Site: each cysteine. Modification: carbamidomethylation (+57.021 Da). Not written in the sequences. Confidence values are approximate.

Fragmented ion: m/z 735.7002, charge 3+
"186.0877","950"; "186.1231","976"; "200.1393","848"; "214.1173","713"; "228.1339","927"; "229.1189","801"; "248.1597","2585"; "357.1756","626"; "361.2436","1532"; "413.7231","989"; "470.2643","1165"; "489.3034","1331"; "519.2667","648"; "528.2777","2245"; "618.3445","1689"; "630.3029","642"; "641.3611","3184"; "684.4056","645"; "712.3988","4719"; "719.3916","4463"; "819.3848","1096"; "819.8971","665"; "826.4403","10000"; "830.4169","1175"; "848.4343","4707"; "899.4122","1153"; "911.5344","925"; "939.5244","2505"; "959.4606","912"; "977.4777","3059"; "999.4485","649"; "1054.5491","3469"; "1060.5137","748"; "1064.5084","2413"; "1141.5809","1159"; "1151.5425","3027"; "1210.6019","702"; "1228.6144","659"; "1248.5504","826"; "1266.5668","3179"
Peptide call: IREELANLDSSEETEQITK, 0.99
PTMs: none | Chemical formula: C91H153N25O38 | Precursor mass error: -0.9 ppm | Intensity explained: 90% | Bonds covered: 14 of 18 | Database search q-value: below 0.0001 | Order not fixed by the main ion series: I1-E4, T18-K19
Matched peaks: int. AN at 186.0877, int. NL-CO at 200.1393, int. NL at 228.1339, int. LD at 229.1189, y2 at 248.1597, y3 at 361.2436, b7++ at 413.7231, b8++ at 470.2643, y4 at 489.3034, b9-NH3++ at 519.2667, b4 at 528.2777, y5 at 618.3445, b5 at 641.3611, a6 at 684.4056, b6 at 712.3988, y6 at 719.3916, b7 at 826.4403, y7-H2O at 830.4169, y7 at 848.4343, a8 at 911.5344, b8 at 939.5244, y8-H2O at 959.4606, y8 at 977.4777, b9 at 1054.5491, y9 at 1064.5084, b10 at 1141.5809, y10 at 1151.5425, b11-H2O at 1210.6019, b11 at 1228.6144, y11-H2O at 1248.5504, y11 at 1266.5668

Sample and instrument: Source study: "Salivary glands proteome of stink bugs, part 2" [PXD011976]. Material from Nezara viridula was analysed. The sample: material: salivary glands; sex and stage: mature female; extract: soluble protein extract, trypsin digest. Protease used: trypsin. The data come from Q Exactive Plus.